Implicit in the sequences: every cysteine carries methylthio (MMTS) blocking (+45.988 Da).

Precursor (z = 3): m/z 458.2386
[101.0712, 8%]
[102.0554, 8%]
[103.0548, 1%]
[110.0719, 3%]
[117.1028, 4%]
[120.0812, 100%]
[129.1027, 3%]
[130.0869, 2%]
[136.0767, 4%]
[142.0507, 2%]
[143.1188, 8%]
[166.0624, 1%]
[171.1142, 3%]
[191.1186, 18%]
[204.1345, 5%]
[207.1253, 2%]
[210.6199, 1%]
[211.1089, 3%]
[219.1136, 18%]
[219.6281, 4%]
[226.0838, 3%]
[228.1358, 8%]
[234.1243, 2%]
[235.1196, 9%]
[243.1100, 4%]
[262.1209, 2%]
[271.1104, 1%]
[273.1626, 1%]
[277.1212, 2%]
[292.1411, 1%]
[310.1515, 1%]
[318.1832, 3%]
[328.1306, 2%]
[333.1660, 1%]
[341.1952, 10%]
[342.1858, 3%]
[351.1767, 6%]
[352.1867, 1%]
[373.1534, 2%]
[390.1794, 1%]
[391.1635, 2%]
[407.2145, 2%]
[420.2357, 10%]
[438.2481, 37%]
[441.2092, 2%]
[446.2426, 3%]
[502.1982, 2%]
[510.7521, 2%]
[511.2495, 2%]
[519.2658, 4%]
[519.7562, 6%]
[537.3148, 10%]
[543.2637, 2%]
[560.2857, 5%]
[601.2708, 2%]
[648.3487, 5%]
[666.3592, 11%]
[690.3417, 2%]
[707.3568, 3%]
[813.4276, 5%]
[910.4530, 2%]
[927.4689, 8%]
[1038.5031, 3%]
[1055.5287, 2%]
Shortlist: {"FAVQNFEVPHGK": "near certain"}
Modified residues: none
Elemental formula: C64H93N17O17
Matched intensity: 88%
Cleavages seen: 9 of 11
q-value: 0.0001
Taxon: Saccharomyces cerevisiae
Neutral mass: 1371.694 Da
Stretches of unproven order: F1-A2, G11-K12
Annotated peaks: 101.0712 immonium Q | 102.0554 immonium E | 110.0719 immonium H | 120.0812 immonium F | 129.1027 y(1)-H2O | 130.0869 y(1)-NH3 | 143.1188 AV-CO internal | 171.1142 AV internal | 191.1186 a(2) | 204.1345 y(2) | 207.1253 PH-CO internal | 219.1136 b(2) | 219.6281 y(4) 2+ | 228.1358 VQ internal | 234.1243 NF-CO internal | 235.1196 PH internal | 243.1100 QN internal | 262.1209 NF internal | 277.1212 FE internal | 292.1411 PHG internal | 318.1832 b(3) | 341.1952 y(3) | 373.1534 NFE-H2O internal | 390.1794 QNF internal | 391.1635 NFE internal | 407.2145 y(7) 2+ | 420.2357 y(4)-H2O | 438.2481 y(4) | 446.2426 b(4) | 519.2658 y(9)-H2O 2+ | 519.7562 y(9)-NH3 2+ | 537.3148 y(5) | 543.2637 b(5)-NH3 | 560.2857 b(5) | 648.3487 y(6)-H2O | 666.3592 y(6) | 707.3568 b(6) | 813.4276 y(7) | 910.4530 y(8)-NH3 | 927.4689 y(8) | 1038.5031 y(9)-NH3 | 1055.5287 y(9)

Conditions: Material from Saccharomyces cerevisiae was analysed. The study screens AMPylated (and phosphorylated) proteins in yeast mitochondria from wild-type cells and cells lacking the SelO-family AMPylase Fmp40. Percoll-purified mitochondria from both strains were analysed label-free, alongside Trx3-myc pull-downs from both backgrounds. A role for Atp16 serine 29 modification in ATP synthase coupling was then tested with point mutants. The proteins underwent trypsin digestion.